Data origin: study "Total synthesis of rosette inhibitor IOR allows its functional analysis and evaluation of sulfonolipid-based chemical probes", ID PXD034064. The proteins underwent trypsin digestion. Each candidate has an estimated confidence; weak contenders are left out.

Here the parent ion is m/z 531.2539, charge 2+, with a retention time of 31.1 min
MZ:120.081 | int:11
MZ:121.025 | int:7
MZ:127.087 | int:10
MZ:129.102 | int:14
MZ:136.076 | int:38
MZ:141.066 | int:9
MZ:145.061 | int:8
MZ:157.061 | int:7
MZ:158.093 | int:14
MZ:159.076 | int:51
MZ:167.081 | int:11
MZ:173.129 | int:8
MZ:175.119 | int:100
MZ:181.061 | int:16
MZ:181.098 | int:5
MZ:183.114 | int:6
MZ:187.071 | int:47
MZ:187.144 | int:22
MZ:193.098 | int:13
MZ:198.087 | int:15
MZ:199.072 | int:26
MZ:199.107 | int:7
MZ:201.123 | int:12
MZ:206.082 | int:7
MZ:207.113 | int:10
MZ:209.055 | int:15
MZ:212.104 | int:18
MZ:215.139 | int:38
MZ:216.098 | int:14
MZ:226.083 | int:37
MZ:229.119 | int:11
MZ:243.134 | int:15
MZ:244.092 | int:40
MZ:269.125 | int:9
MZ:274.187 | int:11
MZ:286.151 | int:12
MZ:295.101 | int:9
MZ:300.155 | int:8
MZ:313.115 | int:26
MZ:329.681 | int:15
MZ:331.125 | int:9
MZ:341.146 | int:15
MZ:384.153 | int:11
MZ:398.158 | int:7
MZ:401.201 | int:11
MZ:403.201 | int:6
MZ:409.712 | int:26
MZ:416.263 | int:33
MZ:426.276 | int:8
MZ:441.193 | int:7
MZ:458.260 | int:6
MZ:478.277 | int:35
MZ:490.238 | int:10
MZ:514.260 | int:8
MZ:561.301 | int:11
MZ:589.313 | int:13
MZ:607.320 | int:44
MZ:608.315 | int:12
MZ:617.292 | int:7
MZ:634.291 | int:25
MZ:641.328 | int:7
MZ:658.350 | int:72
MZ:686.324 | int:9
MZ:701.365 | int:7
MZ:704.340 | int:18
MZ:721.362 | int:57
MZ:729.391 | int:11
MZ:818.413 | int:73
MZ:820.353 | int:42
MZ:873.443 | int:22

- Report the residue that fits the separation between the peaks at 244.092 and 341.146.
  The gap is 97.054, which matches proline (P), residue mass 97.053.

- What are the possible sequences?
  #1 ENPNEGFVR - 99%

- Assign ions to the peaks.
  175.119 y1
818.413 y7
721.362 y6
607.320 y5
244.092 b2
226.083 b2-H2O
478.277 y4
409.712 y7++
704.340 y6-NH3
341.146 b3
216.098 a2
158.093 y1-NH3
589.313 y5-H2O
120.081 F immonium
274.187 y2
401.201 y7-NH3++

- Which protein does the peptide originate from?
  Ribosomal RNA-processing protein 44 (PTSG_02505, F2U2E1, Salpingoeca rosetta), residues 248 to 256.